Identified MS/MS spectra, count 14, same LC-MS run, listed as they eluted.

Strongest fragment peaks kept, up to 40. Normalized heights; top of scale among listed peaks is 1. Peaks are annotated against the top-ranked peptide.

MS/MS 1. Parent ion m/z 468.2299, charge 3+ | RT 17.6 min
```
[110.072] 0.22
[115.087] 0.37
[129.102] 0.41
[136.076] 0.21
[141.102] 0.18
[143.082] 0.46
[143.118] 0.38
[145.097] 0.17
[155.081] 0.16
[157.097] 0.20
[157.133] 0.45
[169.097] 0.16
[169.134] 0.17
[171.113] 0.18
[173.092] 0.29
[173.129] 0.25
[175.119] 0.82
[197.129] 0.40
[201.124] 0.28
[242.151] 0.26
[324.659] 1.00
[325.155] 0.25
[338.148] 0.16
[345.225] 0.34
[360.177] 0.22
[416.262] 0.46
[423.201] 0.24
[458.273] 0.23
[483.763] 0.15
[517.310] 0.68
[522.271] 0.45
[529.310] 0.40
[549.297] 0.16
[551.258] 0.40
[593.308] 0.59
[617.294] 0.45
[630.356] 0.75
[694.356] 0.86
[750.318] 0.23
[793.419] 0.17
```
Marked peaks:
y1 175.12
y3 345.23
y4 416.26
y5 517.31
H immonium 110.07
Likeliest peptide: EM[+15.9949]HQSSGLTAAVR
Est. probability: 90%
Runners-up: nothing close
Modified residues: oxidation on M2; Error: +0.6 ppm; Source protein: Oligoribonuclease (orn, Q0RPW6); Residues: 74-86; Measured neutral mass: 1401.668 Da

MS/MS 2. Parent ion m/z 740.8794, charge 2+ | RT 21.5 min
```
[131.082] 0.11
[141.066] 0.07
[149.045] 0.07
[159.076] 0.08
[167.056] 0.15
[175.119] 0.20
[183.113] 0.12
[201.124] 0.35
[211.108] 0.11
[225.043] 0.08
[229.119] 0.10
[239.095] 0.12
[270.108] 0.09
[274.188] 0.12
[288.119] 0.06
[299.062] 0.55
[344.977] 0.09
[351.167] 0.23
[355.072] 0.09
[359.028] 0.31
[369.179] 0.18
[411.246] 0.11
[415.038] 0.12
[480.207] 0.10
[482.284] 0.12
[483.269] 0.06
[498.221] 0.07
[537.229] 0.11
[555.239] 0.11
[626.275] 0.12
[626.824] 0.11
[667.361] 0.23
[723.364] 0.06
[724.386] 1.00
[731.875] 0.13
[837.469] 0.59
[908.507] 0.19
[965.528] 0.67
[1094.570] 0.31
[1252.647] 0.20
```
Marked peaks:
y1 175.12
y2 274.19
y3 411.25
y4 482.28
y6 667.36
y7 724.39
y8 837.47
y9 908.51
y10 965.53
y10²⁺ 483.27
y11 1094.57
y13 1252.65
y13²⁺ 626.82
b2 229.12
b2-H2O 211.11
b4-H2O 369.18
b5-H2O 498.22
b6-H2O 555.24
b7-H2O 626.28
a2 201.12
parent-H2O²⁺ 731.88
internal GT-CO 131.08
internal GT-H2O 141.07
internal GT 159.08
internal GTE-H2O 270.11
internal GTE 288.12
Likeliest peptide: EVGTEGALGGQAHVR
Est. probability: 99%
Runners-up: nothing close
Modified residues: none; Error: +0.8 ppm; Source protein: Circadian input-output histidine kinase CikA (FRAAL6414, Q0RBZ3); Residues: 417-431; Measured neutral mass: 1479.744 Da

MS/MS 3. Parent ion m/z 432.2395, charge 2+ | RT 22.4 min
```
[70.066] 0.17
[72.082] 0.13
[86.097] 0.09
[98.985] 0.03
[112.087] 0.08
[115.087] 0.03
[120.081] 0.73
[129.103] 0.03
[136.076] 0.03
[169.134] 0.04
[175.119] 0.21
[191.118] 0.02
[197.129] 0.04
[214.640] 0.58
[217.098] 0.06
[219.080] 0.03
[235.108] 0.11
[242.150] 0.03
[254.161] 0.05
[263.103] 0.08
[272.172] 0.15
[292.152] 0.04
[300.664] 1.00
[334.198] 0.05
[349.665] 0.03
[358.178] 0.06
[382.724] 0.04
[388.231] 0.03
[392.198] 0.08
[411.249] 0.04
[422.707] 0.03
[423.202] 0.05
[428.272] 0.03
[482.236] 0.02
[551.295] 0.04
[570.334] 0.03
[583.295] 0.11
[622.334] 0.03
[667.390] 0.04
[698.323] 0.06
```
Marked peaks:
y1 175.12
y4 388.23
y5 551.30
y6 622.33
b3 242.15
a2 115.09
V immonium 72.08
R-NH3 immonium 112.09
Y immonium 136.08
Likeliest peptide: AAVAYGVGR
Est. probability: 90%
Runners-up: nothing close
Modified residues: none; Error: -1.9 ppm; Source protein: Diaminopimelate decarboxylase (lysA, Q0RD94); Residues: 154-162; Measured neutral mass: 862.464 Da

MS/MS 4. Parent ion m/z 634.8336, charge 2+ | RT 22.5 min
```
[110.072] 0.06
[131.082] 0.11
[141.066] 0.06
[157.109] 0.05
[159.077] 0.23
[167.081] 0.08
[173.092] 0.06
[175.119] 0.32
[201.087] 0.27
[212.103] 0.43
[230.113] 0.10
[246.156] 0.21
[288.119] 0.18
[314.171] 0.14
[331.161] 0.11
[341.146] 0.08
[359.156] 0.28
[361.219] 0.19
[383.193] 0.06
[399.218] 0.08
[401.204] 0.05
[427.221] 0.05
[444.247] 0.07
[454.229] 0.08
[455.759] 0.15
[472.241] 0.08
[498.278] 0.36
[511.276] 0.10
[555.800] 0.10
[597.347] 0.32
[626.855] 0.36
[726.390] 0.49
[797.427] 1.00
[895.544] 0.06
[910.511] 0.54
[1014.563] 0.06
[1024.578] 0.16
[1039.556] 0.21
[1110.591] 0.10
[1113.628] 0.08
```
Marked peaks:
y1 175.12
y3 361.22
y4 498.28
y5 597.35
y6 726.39
y7 797.43
y7²⁺ 399.22
y8 910.51
y8²⁺ 455.76
y9 1039.56
y10 1110.59
y10²⁺ 555.80
b2 159.08
b3 230.11
b4 359.16
b5 472.24
y1-H2O 157.11
y9-H2O²⁺ 511.28
b2-H2O 141.07
b3-H2O 212.10
b4-H2O 341.15
b5-H2O 454.23
a2 131.08
a4 331.16
a5 444.25
internal AE-CO 173.09
internal AE 201.09
internal SAE 288.12
internal AEL 314.17
internal SAEL 401.20
H immonium 110.07
Likeliest peptide: ASAELAEVHSVR
Est. probability: 99%
Runners-up: nothing close
Modified residues: none; Error: +0.5 ppm; Source protein: UTP--glucose-1-phosphate uridylyltransferase (galU, Q0RC10); Residues: 91-102; Measured neutral mass: 1267.653 Da

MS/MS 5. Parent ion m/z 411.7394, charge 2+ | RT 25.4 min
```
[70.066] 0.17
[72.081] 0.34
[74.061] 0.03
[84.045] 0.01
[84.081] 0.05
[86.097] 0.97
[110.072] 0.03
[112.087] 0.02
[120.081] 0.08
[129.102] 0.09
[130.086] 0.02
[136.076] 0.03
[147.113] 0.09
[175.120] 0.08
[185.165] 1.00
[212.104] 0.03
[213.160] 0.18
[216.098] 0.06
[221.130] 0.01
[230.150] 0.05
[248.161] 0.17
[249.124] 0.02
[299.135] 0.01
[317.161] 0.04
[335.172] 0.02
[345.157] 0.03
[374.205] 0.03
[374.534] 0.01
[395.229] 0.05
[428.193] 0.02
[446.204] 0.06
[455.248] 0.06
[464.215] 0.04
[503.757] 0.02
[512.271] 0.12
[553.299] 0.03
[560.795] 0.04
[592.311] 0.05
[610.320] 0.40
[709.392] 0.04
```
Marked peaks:
y1 147.11
y2 248.16
y3 395.23
y5 553.30
y6 610.32
y7 709.39
b2 213.16
y1-H2O 129.10
y1-NH3 130.09
y2-H2O 230.15
y6-H2O 592.31
a2 185.17
internal GGT 216.10
internal TF-CO 221.13
internal TF 249.12
V immonium 72.08
T immonium 74.06
K-NH3 immonium 84.08
L/I immonium 86.10
F immonium 120.08
Likeliest peptide: LVGGTFTK
Est. probability: 99%
Runners-up: nothing close
Modified residues: none; Error: -0.6 ppm; Source protein: Glutamate binding protein of ABC transporter system (FRAAL5714, Q0RDX0); Residues: 266-273; Measured neutral mass: 821.464 Da

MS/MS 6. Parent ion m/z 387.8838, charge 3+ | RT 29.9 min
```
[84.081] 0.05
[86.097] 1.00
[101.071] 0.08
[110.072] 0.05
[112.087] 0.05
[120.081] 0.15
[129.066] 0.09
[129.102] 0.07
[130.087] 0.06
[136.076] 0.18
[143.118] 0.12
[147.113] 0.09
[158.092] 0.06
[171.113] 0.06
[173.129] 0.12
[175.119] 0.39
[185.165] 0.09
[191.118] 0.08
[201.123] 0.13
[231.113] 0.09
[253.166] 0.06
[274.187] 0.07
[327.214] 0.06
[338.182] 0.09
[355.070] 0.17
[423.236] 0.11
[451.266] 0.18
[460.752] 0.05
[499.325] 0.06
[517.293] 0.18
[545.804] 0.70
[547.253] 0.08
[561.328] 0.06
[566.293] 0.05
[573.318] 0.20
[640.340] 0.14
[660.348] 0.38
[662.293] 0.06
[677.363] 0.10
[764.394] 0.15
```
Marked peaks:
y1 175.12
y2 338.18
y3 451.27
y4 566.29
y6 764.39
y7²⁺ 460.75
y8²⁺ 517.29
y9²⁺ 545.80
b2 129.07
y1-NH3 158.09
b4-NH3²⁺ 191.12
a2 101.07
internal GL-CO 143.12
internal GL 171.11
internal GLR 327.21
L/I immonium 86.10
R-NH3 immonium 112.09
Y immonium 136.08
Likeliest peptide: AGLRPTDLYR
Est. probability: 99%
Runners-up: nothing close
Modified residues: none; Error: -0.5 ppm; Source protein: acetyl-CoA carboxytransferase (FRAAL1154, Q0RRK2); Residues: 449-458; Measured neutral mass: 1160.630 Da

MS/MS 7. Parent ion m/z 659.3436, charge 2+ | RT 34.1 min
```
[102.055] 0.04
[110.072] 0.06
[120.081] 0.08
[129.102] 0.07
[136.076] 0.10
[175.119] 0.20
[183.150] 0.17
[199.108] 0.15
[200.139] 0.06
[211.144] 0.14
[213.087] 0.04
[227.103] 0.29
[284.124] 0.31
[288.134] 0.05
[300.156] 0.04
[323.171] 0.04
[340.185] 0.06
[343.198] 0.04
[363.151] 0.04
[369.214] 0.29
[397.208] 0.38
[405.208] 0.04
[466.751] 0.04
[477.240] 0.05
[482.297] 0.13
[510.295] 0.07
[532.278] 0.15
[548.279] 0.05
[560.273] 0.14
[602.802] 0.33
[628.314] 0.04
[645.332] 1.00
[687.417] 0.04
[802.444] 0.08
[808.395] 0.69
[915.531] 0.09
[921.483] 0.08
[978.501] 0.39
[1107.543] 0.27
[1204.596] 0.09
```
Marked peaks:
y1 175.12
y5 477.24
y6 548.28
y7 645.33
y7²⁺ 323.17
y8 808.40
y9 921.48
y10 978.50
y11 1107.54
y12 1204.60
y12²⁺ 602.80
b2 211.14
b3 340.19
b4 397.21
b5 510.30
a2 183.15
a4 369.21
a5 482.30
internal PE-CO 199.11
internal PE 227.10
internal PEG 284.12
internal EGI 300.16
internal PEGIY 560.27
E immonium 102.06
Y immonium 136.08
Likeliest peptide: IPEGIYPAGSSAR
Est. probability: 99%
Runners-up: nothing close
Modified residues: none; Error: +0.1 ppm; Source protein: Tryptophan--tRNA ligase (trpS, Q0RCC0); Residues: 187-199; Measured neutral mass: 1316.673 Da

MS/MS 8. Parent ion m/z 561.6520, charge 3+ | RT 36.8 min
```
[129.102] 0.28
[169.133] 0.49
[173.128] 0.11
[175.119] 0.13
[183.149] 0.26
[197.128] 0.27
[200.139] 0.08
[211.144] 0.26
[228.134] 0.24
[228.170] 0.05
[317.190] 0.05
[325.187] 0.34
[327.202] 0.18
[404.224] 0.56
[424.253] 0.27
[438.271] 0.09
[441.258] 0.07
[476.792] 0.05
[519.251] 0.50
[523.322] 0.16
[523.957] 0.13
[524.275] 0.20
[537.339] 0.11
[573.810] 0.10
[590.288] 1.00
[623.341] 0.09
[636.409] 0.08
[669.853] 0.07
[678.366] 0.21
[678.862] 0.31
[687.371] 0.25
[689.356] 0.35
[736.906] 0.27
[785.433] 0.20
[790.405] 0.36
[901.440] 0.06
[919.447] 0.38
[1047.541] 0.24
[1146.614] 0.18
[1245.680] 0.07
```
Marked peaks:
y1 175.12
y3 317.19
y4 404.22
y5 519.25
y6 590.29
y7 689.36
y8 790.41
y9 919.45
y10 1047.54
y10²⁺ 524.28
y11 1146.61
y11²⁺ 573.81
y12 1245.68
y12²⁺ 623.34
y13²⁺ 687.37
y14²⁺ 736.91
y15²⁺ 785.43
y15³⁺ 523.96
b2 211.14
b4 438.27
b5 537.34
b6 636.41
y9-H2O 901.44
y13-H2O²⁺ 678.37
y13-NH3²⁺ 678.86
a2 183.15
internal PV-CO 169.13
internal PV 197.13
internal VQ-CO 200.14
internal VQ 228.13
internal VK 228.17
internal PVQ 325.19
internal VQV 327.20
internal PVQV 424.25
internal PVQVV 523.32
Likeliest peptide: LPVQVVKETVADSAAR
Est. probability: 99%
Runners-up: nothing close
Modified residues: none; Error: -1.3 ppm; Source protein: Stress-inducible protein putative adenine nucleotide-binding domain (FRAAL4243, Q0RHY8); Residues: 239-254; Measured neutral mass: 1681.934 Da

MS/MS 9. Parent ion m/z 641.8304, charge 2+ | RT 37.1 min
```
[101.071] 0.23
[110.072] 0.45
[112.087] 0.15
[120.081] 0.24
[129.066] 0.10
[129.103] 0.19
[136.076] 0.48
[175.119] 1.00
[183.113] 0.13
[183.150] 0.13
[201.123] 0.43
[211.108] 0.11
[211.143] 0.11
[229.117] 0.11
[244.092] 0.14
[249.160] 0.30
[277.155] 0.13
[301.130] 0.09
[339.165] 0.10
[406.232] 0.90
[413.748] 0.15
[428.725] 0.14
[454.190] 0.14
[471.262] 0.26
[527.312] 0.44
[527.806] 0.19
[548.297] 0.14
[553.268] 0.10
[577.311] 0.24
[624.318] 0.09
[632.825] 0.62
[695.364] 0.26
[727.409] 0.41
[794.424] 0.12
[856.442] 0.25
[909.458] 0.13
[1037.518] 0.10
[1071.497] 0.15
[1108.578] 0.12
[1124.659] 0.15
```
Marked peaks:
y1 175.12
y6²⁺ 406.23
y9²⁺ 577.31
b2 229.12
y4-NH3 548.30
y5-NH3 695.36
y6-NH3 794.42
y7-NH3 909.46
y8-NH3 1037.52
b2-H2O 211.11
b3-H2O 339.17
b4-H2O 454.19
b5-H2O 553.27
a2 201.12
parent-H2O²⁺ 632.83
internal QD 244.09
Q immonium 101.07
R-NH3 immonium 112.09
F immonium 120.08
Likeliest peptide: EVQDVFFSRR
Est. probability: 90%
Runners-up: nothing close
Modified residues: none; Error: -0.3 ppm; Source protein: ATPase involved in DNA repair (FRAAL0957, Q0RS42); Residues: 287-296; Measured neutral mass: 1281.646 Da

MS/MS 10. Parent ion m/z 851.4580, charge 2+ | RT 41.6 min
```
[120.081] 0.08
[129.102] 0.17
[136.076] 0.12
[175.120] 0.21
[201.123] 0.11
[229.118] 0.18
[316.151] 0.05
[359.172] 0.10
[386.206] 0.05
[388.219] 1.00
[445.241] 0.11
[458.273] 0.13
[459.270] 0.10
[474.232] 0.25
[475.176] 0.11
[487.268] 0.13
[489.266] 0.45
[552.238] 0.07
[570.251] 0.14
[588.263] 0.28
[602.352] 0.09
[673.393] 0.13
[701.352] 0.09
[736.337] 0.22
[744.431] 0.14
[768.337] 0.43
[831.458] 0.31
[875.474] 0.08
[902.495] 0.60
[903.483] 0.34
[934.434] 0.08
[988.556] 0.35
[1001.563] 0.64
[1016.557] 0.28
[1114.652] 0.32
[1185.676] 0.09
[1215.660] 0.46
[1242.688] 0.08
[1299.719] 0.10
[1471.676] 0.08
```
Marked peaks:
y4 388.22
y5 489.27
y6 602.35
y7 673.39
y8 744.43
y9 831.46
y10 902.50
y11 1001.56
y12 1114.65
y13 1185.68
y14 1242.69
y15 1299.72
b2 229.12
b3 316.15
b7 588.26
b8 701.35
y1-H2O 129.10
b7-H2O 570.25
a2 201.12
Likeliest peptide: LDSSGGAIVASAAITPGSK
Est. probability: 99%
Runners-up: nothing close
Modified residues: none; Error: +4.1 ppm; Source protein: NADH-quinone oxidoreductase subunit N (nuoN, Q0RRV5); Residues: 113-131; Measured neutral mass: 1700.901 Da

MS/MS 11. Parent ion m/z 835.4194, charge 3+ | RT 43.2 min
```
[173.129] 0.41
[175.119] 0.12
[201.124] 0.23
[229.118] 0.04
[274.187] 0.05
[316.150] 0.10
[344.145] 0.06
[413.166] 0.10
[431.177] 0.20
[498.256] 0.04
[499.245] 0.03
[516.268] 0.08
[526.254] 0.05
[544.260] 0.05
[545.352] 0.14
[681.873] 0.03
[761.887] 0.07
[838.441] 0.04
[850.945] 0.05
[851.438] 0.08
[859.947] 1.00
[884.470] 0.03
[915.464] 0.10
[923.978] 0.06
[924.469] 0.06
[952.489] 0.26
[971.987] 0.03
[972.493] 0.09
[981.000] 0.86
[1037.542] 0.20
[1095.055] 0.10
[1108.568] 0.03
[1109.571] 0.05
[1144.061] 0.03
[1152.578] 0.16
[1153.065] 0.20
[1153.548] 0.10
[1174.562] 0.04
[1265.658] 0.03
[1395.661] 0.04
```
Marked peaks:
y1 175.12
y4 545.35
y13²⁺ 681.87
y14²⁺ 761.89
y16²⁺ 859.95
y17²⁺ 923.98
y18²⁺ 952.49
y19²⁺ 981.00
y20²⁺ 1037.54
y21²⁺ 1095.06
y22²⁺ 1152.58
b2 201.12
b3 316.15
b4 431.18
b5 544.26
y16-H2O²⁺ 850.95
y16-NH3²⁺ 851.44
y17-NH3²⁺ 915.46
y19-H2O²⁺ 971.99
y19-NH3²⁺ 972.49
y22-NH3²⁺ 1144.06
b4-H2O 413.17
b5-H2O 526.25
a2 173.13
a5 516.27
internal LD 229.12
internal LDD 344.15
Likeliest peptide: SLDDLGGQPVC[+57.0215]TAAGTTTVDTLRR
Est. probability: 90%
Runners-up: nothing close
Modified residues: carbamidomethylation on C11; Error: +1.1 ppm; Source protein: ABC transporter glutamine-binding protein GlnH (FRAAL3893, Q0RIX9); Residues: 216-239; Measured neutral mass: 2503.236 Da

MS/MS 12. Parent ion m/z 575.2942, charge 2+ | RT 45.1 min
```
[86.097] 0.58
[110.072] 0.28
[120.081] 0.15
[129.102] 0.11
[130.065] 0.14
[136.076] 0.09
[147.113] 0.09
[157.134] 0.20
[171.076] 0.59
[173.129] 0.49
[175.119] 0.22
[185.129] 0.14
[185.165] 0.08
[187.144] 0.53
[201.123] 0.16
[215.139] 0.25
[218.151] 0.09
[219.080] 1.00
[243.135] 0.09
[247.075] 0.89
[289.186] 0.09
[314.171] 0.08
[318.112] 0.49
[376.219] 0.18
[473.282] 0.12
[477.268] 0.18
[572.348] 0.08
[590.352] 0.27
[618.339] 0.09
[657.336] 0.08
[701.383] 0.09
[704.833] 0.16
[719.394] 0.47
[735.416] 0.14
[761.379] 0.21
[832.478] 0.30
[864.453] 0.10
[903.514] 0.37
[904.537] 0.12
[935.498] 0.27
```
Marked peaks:
y1 147.11
y2 218.15
y3 289.19
y4 376.22
y5 477.27
y6 590.35
y7 719.39
y8 832.48
y9 903.51
b2 247.08
b3 318.11
y1-H2O 129.10
y2-NH3 201.12
y7-H2O 701.38
a2 219.08
internal AL-CO 157.13
internal AL 185.13
internal LE 243.14
internal ALE 314.17
L/I immonium 86.10
Likeliest peptide: DMALELTSAAK
Est. probability: 99%
Runners-up: nothing close
Modified residues: none; Error: -0.8 ppm; Source protein: ATP-dependent protease, Hsp 100, part of multi-chaperone system with DnaK, DnaJ, and GrpE (clpB, Q0RB85); Residues: 743-753; Measured neutral mass: 1148.574 Da
Probably co-isolated: TLAEYVGQLR/2 at m/z 575.32, with y1 175.12, b2 215.14, y4 473.28, y5 572.35, y6 735.42, y7 864.45, y8 935.50

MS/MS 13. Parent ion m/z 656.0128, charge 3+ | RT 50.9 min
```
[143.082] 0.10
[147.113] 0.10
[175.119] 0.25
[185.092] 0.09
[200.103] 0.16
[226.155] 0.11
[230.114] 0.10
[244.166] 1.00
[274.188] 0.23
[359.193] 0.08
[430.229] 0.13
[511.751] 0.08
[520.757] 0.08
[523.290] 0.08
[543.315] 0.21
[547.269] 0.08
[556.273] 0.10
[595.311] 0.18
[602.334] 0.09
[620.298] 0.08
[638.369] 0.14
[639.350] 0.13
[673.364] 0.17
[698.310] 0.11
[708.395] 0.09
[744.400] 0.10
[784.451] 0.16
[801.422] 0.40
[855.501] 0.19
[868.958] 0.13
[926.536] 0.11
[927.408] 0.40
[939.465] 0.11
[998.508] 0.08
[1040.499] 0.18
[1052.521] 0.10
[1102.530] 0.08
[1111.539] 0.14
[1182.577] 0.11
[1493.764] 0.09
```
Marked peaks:
y1 147.11
y2 244.17
y3 359.19
y4 430.23
y5 543.32
y7 784.45
y8 855.50
y9 926.54
y16²⁺ 868.96
b3 230.11
b9 927.41
b10 1040.50
b10²⁺ 520.76
b11 1111.54
b11²⁺ 556.27
b12 1182.58
y2-H2O 226.16
b10-H2O²⁺ 511.75
b11-H2O²⁺ 547.27
internal AA 143.08
internal AQ 200.10
internal PERDAE 698.31
Likeliest peptide: GATPERDAELAAQLLADPK
Est. probability: 99%
Runners-up: nothing close
Modified residues: none; Error: -0.1 ppm; Source protein: Anthranilate synthase component 1 (trpE, Q0RFX6); Residues: 331-349; Measured neutral mass: 1965.017 Da
Probably co-isolated: PTEPAVITGADLGAAEQAVR/3 at m/z 656.01, with y1 175.12, y2 274.19, b6 595.31, y6 673.36, b7 708.40, y7 744.40, y8 801.42, b11 1052.52

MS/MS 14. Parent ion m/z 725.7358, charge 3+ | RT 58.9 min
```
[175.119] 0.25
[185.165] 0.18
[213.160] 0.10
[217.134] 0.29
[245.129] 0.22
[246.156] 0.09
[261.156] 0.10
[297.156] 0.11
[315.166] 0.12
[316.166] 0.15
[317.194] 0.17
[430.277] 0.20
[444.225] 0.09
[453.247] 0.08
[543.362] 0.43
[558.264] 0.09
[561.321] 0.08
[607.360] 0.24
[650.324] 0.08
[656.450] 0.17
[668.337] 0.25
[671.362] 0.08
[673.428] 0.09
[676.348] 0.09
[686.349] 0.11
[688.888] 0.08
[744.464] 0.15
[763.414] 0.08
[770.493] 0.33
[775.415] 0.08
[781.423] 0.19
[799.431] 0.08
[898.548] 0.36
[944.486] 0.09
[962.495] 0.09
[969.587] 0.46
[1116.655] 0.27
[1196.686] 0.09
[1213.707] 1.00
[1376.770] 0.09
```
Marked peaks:
y1 175.12
y2 246.16
y3 317.19
y4 430.28
y5 543.36
y6 656.45
y7 770.49
y8 898.55
y9 969.59
y10 1116.66
y11 1213.71
y11²⁺ 607.36
y12 1376.77
y12²⁺ 688.89
b3 315.17
b8 686.35
b9 799.43
b10 962.50
y11-NH3 1196.69
b3-H2O 297.16
b5-H2O 453.25
b8-H2O 668.34
b9-H2O 781.42
b10-H2O 944.49
internal PF-CO 217.13
internal PF 245.13
internal PFA 316.17
internal PFAQ 444.23
internal PFAQN 558.26
Likeliest peptide: QSVVGGASIYPFAQNILLAAR
Est. probability: 99%
Runners-up: nothing close
Modified residues: none; Error: +0.4 ppm; Source protein: NADH dehydrogenase (H(2)O(2) forming NADH oxidase) (NADH:oxygen oxidoreductase) (FRAAL2433, Q0RN13); Residues: 150-170; Measured neutral mass: 2174.186 Da

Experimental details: The analysed material came from Frankia alni ACN14a. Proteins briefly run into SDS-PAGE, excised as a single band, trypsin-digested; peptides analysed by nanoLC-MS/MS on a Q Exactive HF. Conditions of this sample: strain: ACN14a. Enzymatic digestion was performed using trypsin.